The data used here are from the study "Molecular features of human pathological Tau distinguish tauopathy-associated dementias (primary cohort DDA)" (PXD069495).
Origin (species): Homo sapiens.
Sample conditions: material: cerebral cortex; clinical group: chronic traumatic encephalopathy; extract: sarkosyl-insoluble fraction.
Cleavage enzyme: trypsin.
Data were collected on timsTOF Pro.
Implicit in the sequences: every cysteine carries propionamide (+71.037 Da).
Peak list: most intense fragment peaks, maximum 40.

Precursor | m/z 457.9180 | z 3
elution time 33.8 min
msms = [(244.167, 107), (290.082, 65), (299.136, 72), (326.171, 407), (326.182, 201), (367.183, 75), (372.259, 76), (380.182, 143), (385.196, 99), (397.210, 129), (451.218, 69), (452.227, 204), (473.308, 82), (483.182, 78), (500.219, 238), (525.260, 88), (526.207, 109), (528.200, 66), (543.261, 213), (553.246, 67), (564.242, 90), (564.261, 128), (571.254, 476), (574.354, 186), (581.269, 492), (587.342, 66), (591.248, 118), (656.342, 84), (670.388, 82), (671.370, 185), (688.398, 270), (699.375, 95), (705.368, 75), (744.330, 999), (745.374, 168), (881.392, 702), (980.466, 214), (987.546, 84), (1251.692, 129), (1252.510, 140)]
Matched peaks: y2 = 244.167, y3 = 372.259, y4 = 473.308, y5 = 574.354, y6 = 688.398, y9 = 987.546, b4 = 500.219, b5 = 571.254, y6-H2O = 670.388, y6-NH3 = 671.370, b3-H2O = 367.183, b5-H2O = 553.246, a5 = 543.261, internal PLD = 326.171, internal PLDA = 397.210
Potential peptides:
1) CPLDALNTTKPK: 99%
PTMs: only the fixed ones
Chemical formula: C59H102N16O19S
Precursor mass error: +6.8 ppm
Share of listed intensity explained: 36%
Bonds covered: 8 of 11
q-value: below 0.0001
Protein: 5'-AMP-activated protein kinase catalytic subunit alpha-2 (PRKAA2, P54646)
Residues: 382-393
Precursor neutral mass: 1370.732 Da